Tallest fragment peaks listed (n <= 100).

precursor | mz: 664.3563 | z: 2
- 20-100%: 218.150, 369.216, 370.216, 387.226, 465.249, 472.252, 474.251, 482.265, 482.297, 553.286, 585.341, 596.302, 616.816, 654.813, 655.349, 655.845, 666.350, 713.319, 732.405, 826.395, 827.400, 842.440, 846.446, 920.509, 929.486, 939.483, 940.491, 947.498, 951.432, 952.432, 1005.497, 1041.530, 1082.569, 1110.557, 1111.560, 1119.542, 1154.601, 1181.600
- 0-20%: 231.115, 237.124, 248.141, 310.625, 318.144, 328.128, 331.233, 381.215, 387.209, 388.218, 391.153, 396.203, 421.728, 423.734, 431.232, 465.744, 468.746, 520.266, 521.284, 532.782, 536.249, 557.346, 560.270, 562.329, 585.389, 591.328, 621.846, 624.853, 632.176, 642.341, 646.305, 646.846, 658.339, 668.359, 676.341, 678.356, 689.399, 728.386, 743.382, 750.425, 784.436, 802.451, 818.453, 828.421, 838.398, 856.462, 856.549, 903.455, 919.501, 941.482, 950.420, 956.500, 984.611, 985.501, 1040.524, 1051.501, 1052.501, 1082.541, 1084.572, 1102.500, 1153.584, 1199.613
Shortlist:
1. SRVEIFNTYAK, high
PTMs: none; Precursor mass error: +3.6 ppm; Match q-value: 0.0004; Neutral mass: 1326.698 Da; Order taken from the database: S1-R2
Assigned peaks: 947.498 -> b8 | 732.405 -> b6 | 846.446 -> b7 | 655.845 -> prec-NH3(2+) | 929.486 -> b8-H2O | 585.341 -> b5 | 1110.557 -> b9 | 474.251 -> b8(2+) | 1181.600 -> b10 | 655.349 -> prec-H2O(2+) | 472.252 -> b4 | 218.150 -> y2 | 465.249 -> b8-H2O(2+) | 482.265 -> y4 | 1082.569 -> a9 | 596.302 -> y5 | 919.501 -> a8 | 985.501 -> y8 | 856.462 -> y7 | 465.744 -> b8-NH3(2+) | 381.215 -> y3 | 828.421 -> b7-H2O | 557.346 -> a5 | 1084.572 -> y9 | 818.453 -> a7 | 743.382 -> y6 | 423.734 -> b7(2+)

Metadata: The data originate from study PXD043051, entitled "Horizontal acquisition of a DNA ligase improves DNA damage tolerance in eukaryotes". organism=Adineta vaga. Recorded for this sample: material: whole animal soluble protein extract. Proteins were digested with trypsin. The data come from timsTOF Pro.